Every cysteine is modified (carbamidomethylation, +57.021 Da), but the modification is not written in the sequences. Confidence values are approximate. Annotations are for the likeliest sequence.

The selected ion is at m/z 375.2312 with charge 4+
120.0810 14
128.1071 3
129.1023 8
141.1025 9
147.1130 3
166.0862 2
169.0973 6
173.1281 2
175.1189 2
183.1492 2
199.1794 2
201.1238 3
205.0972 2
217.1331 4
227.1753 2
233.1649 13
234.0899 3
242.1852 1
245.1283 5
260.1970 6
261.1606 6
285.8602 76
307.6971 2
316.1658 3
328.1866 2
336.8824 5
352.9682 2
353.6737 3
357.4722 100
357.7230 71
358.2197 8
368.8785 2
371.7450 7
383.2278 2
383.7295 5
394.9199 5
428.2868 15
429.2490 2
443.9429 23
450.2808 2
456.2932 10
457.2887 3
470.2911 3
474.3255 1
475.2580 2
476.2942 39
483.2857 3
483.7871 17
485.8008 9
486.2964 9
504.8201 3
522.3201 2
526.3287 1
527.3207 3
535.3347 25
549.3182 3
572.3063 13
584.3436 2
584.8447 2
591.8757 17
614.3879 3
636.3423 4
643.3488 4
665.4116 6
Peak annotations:
- y1 +K, 147.1130
- y2 +L, 260.1970
- y4 +PE, 486.2964
- y5 +K, 614.3879
- y5²⁺, 307.6971
- y6²⁺ +K, 371.7450
- y7²⁺ +L, 428.2868
- y7³⁺, 285.8602
- y8²⁺ +D, 485.8008
- y9²⁺ +V, 535.3347
- y10²⁺ +L, 591.8757
- y10³⁺, 394.9199
- y11²⁺ +F, 665.4116
- y11³⁺, 443.9429
- y12³⁺ +P, 476.2942
- y12⁴⁺, 357.4722
- b2 +AP, 169.0973
- b3 +F, 316.1658
- b4 +L, 429.2490
- b6 +VD, 643.3488
- y1-H2O, 129.1023
- y2-H2O, 242.1852
- y9-H2O²⁺, 526.3287
- a2, 141.1025
- int. PF-CO, 217.1331
- int. FL-CO, 233.1649
- int. PF, 245.1283
- int. FL, 261.1606
- int. LVD, 328.1866
- int. FLVD, 475.2580
- int. PFLVD, 572.3063
- Imm-F, 120.0810
- y12⁴⁺ M+1, 357.7230
Hits: {"APFLVDLKKPELK": "almost certain, 99%"}
Mods: none
Bond coverage: 11 of 12

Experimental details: The method of fragmentation was HCD. Sample: chemically synthesised peptides.